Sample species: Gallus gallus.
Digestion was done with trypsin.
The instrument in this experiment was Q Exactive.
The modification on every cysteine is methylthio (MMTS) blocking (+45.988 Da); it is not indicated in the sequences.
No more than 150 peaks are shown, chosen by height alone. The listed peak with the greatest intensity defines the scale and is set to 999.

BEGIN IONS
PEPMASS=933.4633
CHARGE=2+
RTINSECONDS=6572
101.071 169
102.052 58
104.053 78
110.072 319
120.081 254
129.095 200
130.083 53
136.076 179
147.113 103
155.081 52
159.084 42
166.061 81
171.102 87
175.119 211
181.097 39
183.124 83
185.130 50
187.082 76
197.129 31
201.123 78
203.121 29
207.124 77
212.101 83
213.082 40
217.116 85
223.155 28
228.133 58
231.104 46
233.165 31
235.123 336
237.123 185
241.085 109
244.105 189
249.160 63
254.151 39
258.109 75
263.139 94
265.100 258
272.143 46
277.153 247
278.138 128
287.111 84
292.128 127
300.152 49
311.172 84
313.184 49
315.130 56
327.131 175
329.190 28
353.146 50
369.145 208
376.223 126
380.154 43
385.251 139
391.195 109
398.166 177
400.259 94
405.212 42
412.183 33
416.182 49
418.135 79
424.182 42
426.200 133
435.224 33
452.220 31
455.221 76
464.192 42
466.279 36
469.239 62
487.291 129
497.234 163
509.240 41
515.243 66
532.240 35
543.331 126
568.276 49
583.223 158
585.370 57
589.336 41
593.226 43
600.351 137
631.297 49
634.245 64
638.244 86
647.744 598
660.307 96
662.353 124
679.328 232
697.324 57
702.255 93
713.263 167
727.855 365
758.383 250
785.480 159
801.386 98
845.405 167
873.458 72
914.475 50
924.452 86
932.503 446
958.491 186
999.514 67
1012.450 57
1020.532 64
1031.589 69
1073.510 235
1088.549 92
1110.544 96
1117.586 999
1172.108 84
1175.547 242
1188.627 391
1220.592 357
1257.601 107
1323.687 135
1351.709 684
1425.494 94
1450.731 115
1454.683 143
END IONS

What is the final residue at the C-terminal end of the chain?
K, that is, lysine.

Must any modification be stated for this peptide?
Negative.

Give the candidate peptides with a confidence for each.
1. ADGATVYAPFSGELSGPVK, 99%

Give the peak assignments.
1117.586 y11, 1351.709 y13, 1188.627 y12, 120.081 Imm-F, 136.076 Imm-Y, 398.166 b5-H2O, 497.234 b6-H2O, 487.291 y5, 292.128 int(FSG), 1450.731 y14, 147.113 y1, 660.307 b7-H2O, 400.259 y4, 924.452 parent-H2O++, 873.458 y9, 515.243 b6, 1020.532 y10, 315.130 b4, 416.182 b5, 254.151 int(GPV), 435.224 int(ATVY)

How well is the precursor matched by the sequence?
Calc. m/z 933.4676, error -4.6 ppm.

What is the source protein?
Myeloid protein 1 (MIM1, P08940), residues 225 to 243; it is shared, with other genes numbering 1.